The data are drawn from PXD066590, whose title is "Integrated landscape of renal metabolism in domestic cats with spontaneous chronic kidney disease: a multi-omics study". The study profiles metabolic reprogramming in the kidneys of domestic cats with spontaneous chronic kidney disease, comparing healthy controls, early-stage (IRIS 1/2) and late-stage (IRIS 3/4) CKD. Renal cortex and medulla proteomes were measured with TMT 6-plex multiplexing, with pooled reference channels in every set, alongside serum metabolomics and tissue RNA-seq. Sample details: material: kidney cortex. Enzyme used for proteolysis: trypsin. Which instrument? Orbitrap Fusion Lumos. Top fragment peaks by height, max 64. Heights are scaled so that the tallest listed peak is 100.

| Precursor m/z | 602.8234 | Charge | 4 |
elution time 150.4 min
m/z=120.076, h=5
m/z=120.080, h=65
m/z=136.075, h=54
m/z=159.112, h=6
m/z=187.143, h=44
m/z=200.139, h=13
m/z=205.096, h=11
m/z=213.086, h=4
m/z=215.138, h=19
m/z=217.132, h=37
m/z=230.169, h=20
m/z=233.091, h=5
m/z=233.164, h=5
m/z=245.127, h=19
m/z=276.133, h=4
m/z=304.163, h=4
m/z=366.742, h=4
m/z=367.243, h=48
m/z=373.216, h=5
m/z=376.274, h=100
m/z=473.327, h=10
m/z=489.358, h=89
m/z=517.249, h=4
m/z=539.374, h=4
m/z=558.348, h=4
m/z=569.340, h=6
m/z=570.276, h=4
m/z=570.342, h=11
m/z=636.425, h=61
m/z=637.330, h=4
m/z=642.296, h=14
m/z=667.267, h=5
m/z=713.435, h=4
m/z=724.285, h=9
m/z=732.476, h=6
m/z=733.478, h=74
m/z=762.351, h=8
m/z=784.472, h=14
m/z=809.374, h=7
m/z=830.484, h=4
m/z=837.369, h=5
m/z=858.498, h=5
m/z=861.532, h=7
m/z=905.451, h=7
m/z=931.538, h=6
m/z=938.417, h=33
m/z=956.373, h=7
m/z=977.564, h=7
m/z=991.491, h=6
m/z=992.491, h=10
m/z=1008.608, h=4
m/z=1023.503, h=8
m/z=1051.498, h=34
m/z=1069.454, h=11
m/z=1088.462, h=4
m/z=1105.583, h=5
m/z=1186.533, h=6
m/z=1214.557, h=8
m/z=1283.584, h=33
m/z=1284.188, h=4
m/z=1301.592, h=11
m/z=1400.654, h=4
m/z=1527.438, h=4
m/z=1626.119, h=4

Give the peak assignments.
{"y1 +K[TMT6plex]": 376.274, "y2 +L": 489.358, "y3 +F": 636.425, "y4 +P": 733.478, "y4 2+": 367.243, "y6 +GA": 861.532, "y7 +F": 1008.608, "b2 +TL": 215.138, "b6": 637.330, "b8 +GD": 809.374, "b9 +E": 938.417, "b10 +L": 1051.498, "b11 +Y": 1214.557, "b12 +S": 1301.592, "b13 +V": 1400.654, "b10-H2O 2+": 517.249, "b12-H2O": 1283.584, "b12-H2O 2+": 642.296, "a2": 187.143, "a10": 1023.503, "int. FG": 205.096, "int. PF-CO": 217.132, "int. PF": 245.127, "int. FGA": 276.133, "int. VFG": 304.163, "imm F": 120.080, "imm Y": 136.075, "intact tag": 230.169}

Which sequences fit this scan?
- TLIGDHGDELYSVFGAPFLK[TMT6plex] (99%)

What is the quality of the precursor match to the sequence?
We calculate m/z 602.8229, so the error is +0.8 ppm.